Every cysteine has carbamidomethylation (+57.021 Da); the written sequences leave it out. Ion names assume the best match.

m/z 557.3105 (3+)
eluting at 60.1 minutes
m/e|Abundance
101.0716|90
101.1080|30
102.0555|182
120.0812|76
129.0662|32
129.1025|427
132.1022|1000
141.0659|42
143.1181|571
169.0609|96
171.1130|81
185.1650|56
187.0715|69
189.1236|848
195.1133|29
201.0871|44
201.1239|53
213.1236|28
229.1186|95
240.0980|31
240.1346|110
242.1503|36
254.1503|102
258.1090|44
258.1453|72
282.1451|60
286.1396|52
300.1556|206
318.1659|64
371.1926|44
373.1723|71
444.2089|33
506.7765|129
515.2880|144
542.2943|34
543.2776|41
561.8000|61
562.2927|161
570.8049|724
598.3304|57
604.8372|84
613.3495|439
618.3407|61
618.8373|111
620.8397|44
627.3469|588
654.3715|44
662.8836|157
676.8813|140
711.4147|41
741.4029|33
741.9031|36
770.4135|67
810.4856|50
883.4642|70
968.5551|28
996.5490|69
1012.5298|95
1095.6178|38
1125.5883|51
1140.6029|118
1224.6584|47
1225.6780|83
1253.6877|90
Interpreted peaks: Imm-Q (101.0716), a1 (101.1080), Imm-E (102.0555), y1 (132.1022), y2-H2O (171.1130), int DA (187.0715), y2 (189.1236), int VE-CO (201.1239), int VE (229.1186), int EQ-H2O (240.0980), b2-H2O (240.1346), int QL (242.1503), int EQ (258.1090), b2 (258.1453), int DAV (286.1396), y3-H2O (300.1556), y3 (318.1659), int IEQ (371.1926), b3 (373.1723), b4 (444.2089), b9 2+ (506.7765), b5 (543.2776), b10-H2O 2+ (561.8000), b10-NH3 2+ (562.2927), b10 2+ (570.8049), b11-H2O 2+ (618.3407), b11-NH3 2+ (618.8373), b11 2+ (627.3469), b12 2+ (676.8813), b13 2+ (741.4029), b13 2+ M+1 (741.9031), b7 (770.4135), b10 (1140.6029), b11 (1253.6877)
Top hit: KEDAVARIEQLVEGL (0.99)
Chemical formula: C72H124N20O25
Calculated monoisotopic mass: 1668.9046 Da
Mass error: +3.0 ppm
Matched intensity: 64%
Precursor neutral mass: 1668.910 Da
Residues whose order the peaks leave open: K1-E2, A6-R7, I8-E9

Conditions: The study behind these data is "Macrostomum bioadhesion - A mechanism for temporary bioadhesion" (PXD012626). The sample comes from Macrostomum lignano. The digesting enzyme was Lys-N. Fragment spectra were generated by HCD and measured on Q Exactive.